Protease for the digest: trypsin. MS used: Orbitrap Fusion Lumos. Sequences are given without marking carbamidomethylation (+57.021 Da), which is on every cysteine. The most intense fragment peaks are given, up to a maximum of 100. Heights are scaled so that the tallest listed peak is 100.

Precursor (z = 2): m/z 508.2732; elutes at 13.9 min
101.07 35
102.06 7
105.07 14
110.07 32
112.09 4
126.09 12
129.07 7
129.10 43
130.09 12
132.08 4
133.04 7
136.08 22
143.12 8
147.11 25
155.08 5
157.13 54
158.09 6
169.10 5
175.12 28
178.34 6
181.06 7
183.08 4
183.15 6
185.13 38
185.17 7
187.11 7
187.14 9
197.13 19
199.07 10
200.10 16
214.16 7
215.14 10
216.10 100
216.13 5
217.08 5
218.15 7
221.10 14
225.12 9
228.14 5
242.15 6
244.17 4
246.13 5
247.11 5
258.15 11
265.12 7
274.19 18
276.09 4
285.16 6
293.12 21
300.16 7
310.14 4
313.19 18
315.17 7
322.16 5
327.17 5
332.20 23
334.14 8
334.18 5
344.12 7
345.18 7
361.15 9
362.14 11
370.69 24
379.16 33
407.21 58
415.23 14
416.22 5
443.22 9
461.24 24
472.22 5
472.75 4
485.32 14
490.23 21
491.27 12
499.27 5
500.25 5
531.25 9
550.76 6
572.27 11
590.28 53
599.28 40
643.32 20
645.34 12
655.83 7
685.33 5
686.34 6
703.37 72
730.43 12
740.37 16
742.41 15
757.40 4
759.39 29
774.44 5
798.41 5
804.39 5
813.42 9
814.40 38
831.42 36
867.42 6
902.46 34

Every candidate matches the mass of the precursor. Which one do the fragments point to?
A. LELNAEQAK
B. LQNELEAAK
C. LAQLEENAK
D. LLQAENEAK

Candidate C.

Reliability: 0.99
Marked peaks: [(101.07, "imm(Q)"), (102.06, "imm(E)"), (129.10, "y1-H2O"), (130.09, "y1-NH3"), (147.11, "y1"), (157.13, "a2"), (185.13, "b2"), (218.15, "y2"), (313.19, "b3"), (315.17, "y3-NH3"), (332.20, "y3"), (407.21, "y7-H2O++"), (416.22, "y7++"), (443.22, "y4-H2O"), (461.24, "y4"), (572.27, "y5-H2O"), (590.28, "y5"), (686.34, "y6-NH3"), (703.37, "y6"), (813.42, "y7-H2O"), (814.40, "y7-NH3"), (831.42, "y7"), (902.46, "y8")]